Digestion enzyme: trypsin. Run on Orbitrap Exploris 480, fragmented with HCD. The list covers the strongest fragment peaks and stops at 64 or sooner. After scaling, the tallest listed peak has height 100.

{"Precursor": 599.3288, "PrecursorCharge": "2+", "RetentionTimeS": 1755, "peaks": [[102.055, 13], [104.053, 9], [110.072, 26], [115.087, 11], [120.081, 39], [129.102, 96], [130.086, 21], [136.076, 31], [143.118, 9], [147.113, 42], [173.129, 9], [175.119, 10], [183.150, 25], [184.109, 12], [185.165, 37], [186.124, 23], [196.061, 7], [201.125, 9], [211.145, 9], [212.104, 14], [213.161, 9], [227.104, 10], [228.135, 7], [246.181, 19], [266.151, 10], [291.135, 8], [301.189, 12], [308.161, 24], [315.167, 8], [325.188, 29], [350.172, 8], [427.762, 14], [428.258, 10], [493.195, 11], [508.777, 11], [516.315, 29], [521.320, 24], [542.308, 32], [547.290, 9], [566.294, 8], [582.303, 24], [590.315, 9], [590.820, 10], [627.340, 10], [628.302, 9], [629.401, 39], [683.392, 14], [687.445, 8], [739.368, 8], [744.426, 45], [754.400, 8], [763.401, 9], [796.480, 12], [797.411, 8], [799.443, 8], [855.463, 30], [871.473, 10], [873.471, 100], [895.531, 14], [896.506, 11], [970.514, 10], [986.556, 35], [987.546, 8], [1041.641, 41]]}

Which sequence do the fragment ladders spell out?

The precursor is at m/z 599.3288, its charge is 2+, and its neutral mass is 1196.643 Da.

The y ions, taken from the C-terminus, build up from water plus a proton (19.018):
y1 147.113: +128.095 = K
y2 246.181: +99.068 = V
y? 516.315: +270.134 = a gap (could be N + R, in either order)
y? 629.401: +113.086 = L/I
y? 744.426: +115.025 = D
y? 873.471: +129.045 = E
y? 986.556: +113.085 = L/I
Last y ion to whole peptide (MH+): 211.09 = a gap (could be N + P, in either order)

b ions read from the N-terminal end; the starting point is a proton (1.007):
b2 212.104: +211.097 = a gap (could be N + P, in either order)
b3 325.188: +113.084 = L/I
b? 739.368: +414.180 = an unresolved gap

Joining the ladders at b 739.368 and y 516.315: 57.03 = G
Joining the ladders at b 739.368 and y 246.181: 213.11 = a gap (could be G + R, or N + V, in either order)

Reading, N- to C-terminus: [211.097]LEDLG[213.11]VK (unresolved stretches are given as masses). L stands for leucine or isoleucine, which have the same mass.

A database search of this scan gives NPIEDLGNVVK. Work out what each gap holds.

211.097 = NP (calculated 211.096)
213.11 = NV (calculated 213.111)
Peptide mass: 1196.640 Da (calculated).

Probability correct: 99%
Explained peaks:
mz,ion
147.11,y1
246.18,y2
516.32,y5
629.40,y6
744.43,y7
873.47,y8
986.56,y9
542.31,y10++
212.10,b2
325.19,b3
739.37,b7
129.10,y1-H2O
130.09,y1-NH3
855.46,y8-H2O
308.16,b3-NH3
184.11,a2
590.82,precursor-NH3++
183.15,internal PI-CO
211.15,internal PI
102.06,Imm-E